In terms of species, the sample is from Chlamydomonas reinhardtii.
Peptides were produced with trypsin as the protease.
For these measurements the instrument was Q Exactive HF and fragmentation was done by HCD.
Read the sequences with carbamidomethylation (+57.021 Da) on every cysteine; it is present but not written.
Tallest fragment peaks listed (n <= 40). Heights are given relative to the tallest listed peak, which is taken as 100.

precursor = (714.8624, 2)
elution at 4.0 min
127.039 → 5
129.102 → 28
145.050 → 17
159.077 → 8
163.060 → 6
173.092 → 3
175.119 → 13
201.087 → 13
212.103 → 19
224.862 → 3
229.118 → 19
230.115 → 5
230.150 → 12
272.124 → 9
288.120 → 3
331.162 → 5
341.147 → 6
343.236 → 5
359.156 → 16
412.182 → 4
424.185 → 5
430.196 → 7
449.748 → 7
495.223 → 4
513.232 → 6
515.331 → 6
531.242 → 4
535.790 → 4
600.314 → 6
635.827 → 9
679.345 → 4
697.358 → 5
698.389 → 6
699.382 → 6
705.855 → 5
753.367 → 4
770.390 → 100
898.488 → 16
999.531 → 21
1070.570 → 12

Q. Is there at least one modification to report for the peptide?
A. No, nothing to report.

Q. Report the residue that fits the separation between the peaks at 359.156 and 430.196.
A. Taking the difference yields 71.040, in agreement with alanine (A), residue mass 71.037.

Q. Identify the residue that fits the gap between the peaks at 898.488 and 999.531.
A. The spacing of 101.043 matches threonine (T), whose residue mass is 101.048.

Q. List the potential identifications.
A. ASAEATKPNQQQR
Estimated confidence: almost certain, 99%
Next best: n/a

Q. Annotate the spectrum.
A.
770.39  y6
999.53  y8
212.10  b3-H2O
898.49  y7
359.16  b4
201.09  int(AE)
175.12  y1
230.15  int(TK)
1070.57  y9
272.12  int(AEA)
635.83  y11^2
159.08  b2
449.75  y7^2
430.20  b5
341.15  b4-H2O
513.23  b6-H2O
600.31  y10^2
331.16  a4
230.12  b3
705.86  precursor-H2O^2
535.79  y9^2
531.24  b6
412.18  b5-H2O
679.35  y12^2
753.37  y6-NH3
173.09  int(AT)
288.12  int(SAE)

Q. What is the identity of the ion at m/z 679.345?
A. The peak at m/z 679.345 is y12^2: the last 12 residues (SAEATKPNQQQR), charge 2+.

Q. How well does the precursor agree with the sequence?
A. The theoretical m/z is 714.8631, which gives an error of -1.0 ppm.